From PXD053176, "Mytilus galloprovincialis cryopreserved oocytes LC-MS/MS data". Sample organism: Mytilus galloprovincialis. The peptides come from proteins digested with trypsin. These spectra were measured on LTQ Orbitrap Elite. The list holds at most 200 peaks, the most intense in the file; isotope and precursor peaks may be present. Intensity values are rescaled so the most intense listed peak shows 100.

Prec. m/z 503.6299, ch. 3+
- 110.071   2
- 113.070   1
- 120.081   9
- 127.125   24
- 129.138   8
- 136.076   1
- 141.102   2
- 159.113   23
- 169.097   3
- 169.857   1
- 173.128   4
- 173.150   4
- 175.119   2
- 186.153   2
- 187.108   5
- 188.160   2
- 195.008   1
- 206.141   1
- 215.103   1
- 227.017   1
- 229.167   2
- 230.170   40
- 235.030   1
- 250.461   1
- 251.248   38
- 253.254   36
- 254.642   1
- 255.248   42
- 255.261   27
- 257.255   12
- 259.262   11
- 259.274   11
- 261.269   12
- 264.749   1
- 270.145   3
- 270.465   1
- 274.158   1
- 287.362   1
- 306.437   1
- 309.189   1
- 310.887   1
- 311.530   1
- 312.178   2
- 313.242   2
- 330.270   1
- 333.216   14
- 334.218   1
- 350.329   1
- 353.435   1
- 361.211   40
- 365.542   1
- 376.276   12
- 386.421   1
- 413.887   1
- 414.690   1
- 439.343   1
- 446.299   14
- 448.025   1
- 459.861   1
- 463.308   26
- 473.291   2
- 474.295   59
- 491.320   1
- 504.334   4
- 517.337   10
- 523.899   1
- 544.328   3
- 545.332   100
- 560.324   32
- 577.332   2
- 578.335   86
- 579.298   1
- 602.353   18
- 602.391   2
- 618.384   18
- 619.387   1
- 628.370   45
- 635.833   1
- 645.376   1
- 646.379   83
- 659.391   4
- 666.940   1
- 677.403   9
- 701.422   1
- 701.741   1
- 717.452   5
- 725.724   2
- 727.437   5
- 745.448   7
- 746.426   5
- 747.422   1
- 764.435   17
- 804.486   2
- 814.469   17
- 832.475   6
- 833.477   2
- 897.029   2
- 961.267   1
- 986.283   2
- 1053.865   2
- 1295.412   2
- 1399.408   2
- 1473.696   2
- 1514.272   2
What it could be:
1. [+229.1629]-MLATVSVDSK[+229.1629], probability 99%
Calculated mass: 1507.8686 Da; Error: -0.5 ppm; Share of listed intensity explained: 70%; Cleavages seen: 9 of 9; Protein match: Vitellogenin domain-containing protein (MGAL_10B068583, A0A8B6DJL7); Position in protein: 924-933; Taxon: Mytilus galloprovincialis; Neutral mass: 1507.868 Da; Specificity: one end was not made by the enzyme
Assignments: b3 = 545.332, y3 = 578.335, b4 = 646.379, b2 = 474.295, b4-H2O = 628.370, b1 = 361.211, tag ion = 230.170, y3-H2O = 560.324, y2 = 463.308, tag reporter = 127.125, int VS-CO = 159.113, a4 = 618.384, y5 = 764.435, b6-H2O = 814.469, a1 = 333.216, a2 = 446.299, y1 = 376.276, a3 = 517.337, y4 = 677.403, tag reporter = 129.138, b5 = 745.448, b6 = 832.475, int VS = 187.108, b5-H2O = 727.437, y5-H2O = 746.426, a5 = 717.452, y4-H2O = 659.391, int VS-H2O = 169.097, b6 13C = 833.477, a6 = 804.486, int VD = 215.103, a4 13C = 619.387, a1 13C = 334.218